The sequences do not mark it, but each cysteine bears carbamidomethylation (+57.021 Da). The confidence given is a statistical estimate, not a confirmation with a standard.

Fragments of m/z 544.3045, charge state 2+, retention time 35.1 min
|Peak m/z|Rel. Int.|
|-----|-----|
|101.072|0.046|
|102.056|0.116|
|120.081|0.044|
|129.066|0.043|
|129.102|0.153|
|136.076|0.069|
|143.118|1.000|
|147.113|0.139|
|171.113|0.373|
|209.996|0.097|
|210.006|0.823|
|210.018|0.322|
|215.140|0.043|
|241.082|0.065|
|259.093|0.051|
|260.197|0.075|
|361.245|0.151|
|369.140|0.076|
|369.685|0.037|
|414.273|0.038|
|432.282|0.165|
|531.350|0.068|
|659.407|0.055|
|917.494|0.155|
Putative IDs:
* GLEEQVATLK, 99%
Molecular formula: C47H82N12O17
Theoretical neutral mass: 1086.5921 Da
Precursor mass error: +2.2 ppm
Explained intensity: 64%
Bond coverage: 7 of 9
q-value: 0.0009
Measured neutral mass: 1086.594 Da
Residues whose order the peaks leave open: G1-L2
Labelled peaks: a2 (143.118); b2 (171.113); y4 (432.282); y8 (917.494); y1-H2O (129.102); y3 (361.245); y1 (147.113); imm. E (102.056); y2 (260.197); y5 (531.350); EE-H2O internal (241.082); y6 (659.407); EE internal (259.093); imm. Q (101.072); TL internal (215.140); y4-H2O (414.273)

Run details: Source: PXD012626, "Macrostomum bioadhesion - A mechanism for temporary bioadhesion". The sample was prepared from Macrostomum lignano. Sample conditions: strain: DV1; material: tail tissue; extract: deglycosylated. Enzyme used for proteolysis: trypsin. Measured on Q Exactive (HCD).